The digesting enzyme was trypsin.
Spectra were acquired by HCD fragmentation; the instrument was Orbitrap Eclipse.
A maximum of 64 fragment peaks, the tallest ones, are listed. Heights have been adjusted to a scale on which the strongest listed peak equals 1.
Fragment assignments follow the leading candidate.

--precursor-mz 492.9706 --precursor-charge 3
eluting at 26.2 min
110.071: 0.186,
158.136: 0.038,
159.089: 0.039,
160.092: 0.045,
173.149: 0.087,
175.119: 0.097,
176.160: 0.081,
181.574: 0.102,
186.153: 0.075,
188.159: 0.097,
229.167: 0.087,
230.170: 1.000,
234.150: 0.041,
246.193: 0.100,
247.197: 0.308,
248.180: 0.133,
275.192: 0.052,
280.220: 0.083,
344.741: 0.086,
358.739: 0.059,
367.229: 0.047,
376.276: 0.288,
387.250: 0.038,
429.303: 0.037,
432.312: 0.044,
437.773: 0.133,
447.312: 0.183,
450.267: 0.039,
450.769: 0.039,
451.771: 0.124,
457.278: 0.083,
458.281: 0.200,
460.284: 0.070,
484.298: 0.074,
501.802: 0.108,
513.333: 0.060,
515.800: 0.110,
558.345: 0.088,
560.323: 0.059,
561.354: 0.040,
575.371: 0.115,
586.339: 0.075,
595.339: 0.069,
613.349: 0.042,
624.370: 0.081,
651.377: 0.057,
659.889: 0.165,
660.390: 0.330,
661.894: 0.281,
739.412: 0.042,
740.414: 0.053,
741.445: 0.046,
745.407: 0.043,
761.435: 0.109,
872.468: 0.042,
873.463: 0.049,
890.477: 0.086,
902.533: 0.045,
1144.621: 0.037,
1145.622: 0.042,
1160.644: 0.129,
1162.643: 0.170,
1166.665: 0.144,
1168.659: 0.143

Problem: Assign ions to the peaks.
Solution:
376.28 y1 +K[TMT6plex]
447.31 y2 +A
575.37 y3 +Q
761.44 y5 +GE
890.48 y6 +E
358.74 b2^2 +[TMT6plex]-K[TMT6plex]E
387.25 b3^2 +G
902.53 b4 +E
451.77 b4^2
515.80 b5^2 +Q
429.30 y2-H2O
558.35 y3-NH3
872.47 y6-H2O
230.17 intact tag

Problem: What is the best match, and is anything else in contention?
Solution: [TMT6plex]-K[TMT6plex]EGEQAK[TMT6plex] (prob. 99%)

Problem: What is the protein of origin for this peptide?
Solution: Volume-regulated anion channel subunit LRRC8A (Lrrc8a, Q80WG5), residues 235 to 241 (not unique: other genes encoding it, 3).

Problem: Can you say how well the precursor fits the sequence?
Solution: The mass error is -1.1 ppm, as the calculated m/z is 492.9712.

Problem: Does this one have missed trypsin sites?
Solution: Uncut after K1; total 1.